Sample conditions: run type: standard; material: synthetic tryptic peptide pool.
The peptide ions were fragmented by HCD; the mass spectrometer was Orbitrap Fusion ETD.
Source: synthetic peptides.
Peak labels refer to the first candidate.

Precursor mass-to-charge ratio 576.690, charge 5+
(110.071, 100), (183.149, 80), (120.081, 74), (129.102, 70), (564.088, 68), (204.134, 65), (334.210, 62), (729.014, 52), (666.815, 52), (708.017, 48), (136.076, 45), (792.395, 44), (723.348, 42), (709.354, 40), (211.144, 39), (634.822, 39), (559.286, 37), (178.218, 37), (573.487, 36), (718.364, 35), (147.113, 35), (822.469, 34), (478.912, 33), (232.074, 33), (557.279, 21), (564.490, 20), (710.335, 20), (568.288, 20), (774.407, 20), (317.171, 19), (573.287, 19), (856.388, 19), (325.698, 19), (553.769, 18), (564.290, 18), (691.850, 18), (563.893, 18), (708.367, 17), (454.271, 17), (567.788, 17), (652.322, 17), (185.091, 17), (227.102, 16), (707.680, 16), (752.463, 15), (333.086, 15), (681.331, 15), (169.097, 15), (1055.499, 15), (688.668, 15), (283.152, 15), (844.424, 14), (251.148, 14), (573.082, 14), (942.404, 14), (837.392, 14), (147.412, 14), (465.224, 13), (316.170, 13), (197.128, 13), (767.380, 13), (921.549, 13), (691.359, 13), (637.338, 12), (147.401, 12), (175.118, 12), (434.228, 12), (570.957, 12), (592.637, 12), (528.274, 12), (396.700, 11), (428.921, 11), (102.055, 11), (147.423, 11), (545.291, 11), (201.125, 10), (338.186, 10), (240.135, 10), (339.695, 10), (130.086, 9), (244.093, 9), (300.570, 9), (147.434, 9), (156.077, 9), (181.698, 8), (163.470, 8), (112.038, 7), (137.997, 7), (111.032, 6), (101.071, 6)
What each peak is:
147.113	y1
204.134	y2
434.228	y4
709.354	y6
856.388	y7
553.769	y9²⁺
666.815	y11²⁺
723.348	y12²⁺
528.274	y13³⁺
557.279	y14³⁺
729.014	y19³⁺
211.144	b2
454.271	b4
478.912	b13³⁺
774.407	b14²⁺
129.102	y1-H2O
130.086	y1-NH3
691.359	y6-H2O
792.395	y7-CH4SO
634.822	y11-CH4SO²⁺
1055.499	y18-H2O²⁺
283.152	b5-NH3²⁺
339.695	b6-NH3²⁺
183.149	a2
563.893	p-CH4SO⁵⁺
573.082	p-H2O⁵⁺
573.287	p-NH3⁵⁺
338.186	int. SHL
101.071	imm. Q
102.055	imm. E
110.071	imm. H
120.081	imm. F
573.487	p-NH3⁵⁺ M+1
Peptide candidates:
1. PIKDQLGSSFHSHLPELHM[Oxidation]FQTEGK: confident, 99%
Modifications: oxidation on M19
Intensity explained: 50%
Neutral mass: 2878.414 Da
Stretches of unproven order: P1-I2, K3-D4, Q5-L6, G7-H11, P15-E16, L17-H18, F20-Q21, T22-E23